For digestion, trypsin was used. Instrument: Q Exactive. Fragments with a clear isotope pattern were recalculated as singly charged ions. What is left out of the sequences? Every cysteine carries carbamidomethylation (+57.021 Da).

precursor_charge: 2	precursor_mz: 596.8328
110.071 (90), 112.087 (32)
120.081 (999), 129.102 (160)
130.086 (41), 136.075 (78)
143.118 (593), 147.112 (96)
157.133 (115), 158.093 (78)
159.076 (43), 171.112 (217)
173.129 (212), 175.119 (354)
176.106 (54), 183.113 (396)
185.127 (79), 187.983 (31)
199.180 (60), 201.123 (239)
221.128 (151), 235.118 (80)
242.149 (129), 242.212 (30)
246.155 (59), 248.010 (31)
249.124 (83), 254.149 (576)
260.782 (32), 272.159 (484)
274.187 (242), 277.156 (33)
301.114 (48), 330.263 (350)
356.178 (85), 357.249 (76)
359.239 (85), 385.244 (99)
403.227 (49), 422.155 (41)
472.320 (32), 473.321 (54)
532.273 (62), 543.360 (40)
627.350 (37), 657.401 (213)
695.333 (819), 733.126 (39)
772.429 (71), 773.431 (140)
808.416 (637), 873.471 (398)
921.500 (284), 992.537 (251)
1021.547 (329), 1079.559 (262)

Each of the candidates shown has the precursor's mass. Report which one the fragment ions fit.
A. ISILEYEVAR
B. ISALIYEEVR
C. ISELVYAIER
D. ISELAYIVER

Answer: B (ISALIYEEVR).

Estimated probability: 0.99
Interpreted peaks: 112.09 is imm R-NH3, 136.08 is imm Y, 157.13 is internal AL-CO, 158.09 is y1-NH3, 159.08 is internal SA, 173.13 is a2, 175.12 is y1, 183.11 is b2-H2O, 185.13 is internal AL, 201.12 is b2, 254.15 is b3-H2O, 272.16 is b3, 274.19 is y2, 277.16 is internal IY, 357.25 is a4, 385.24 is b4, 403.23 is y3, 422.16 is internal YEE, 532.27 is y4, 695.33 is y5, 772.43 is b7-H2O, 808.42 is y6, 921.50 is y7, 992.54 is y8, 1079.56 is y9